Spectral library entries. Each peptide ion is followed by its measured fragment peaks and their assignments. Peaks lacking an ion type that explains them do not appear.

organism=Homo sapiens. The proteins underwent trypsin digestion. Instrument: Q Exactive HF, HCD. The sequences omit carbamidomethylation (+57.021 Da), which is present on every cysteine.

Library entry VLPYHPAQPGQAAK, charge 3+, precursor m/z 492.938
110.072:100 = imm(H), 129.102:89 = y1-H2O, 130.087:23 = y1-NH3, 136.076:24 = imm(Y),
147.113:37 = y1, 185.165:74 = a2, 201.124:24 = y2-NH3, 213.159:18 = b2,
218.151:10 = y2, 398.184:42 = internal PYH, 434.235:9 = y9++, 502.766:16 = y10++,
566.271:9 = internal PYHPA, 571.321:50 = y6, 632.826:20 = y12++, 682.352:9 = y7-NH3,
694.331:12 = internal PYHPAQ, 707.393:10 = b6, 867.469:85 = y9
Confidence: secure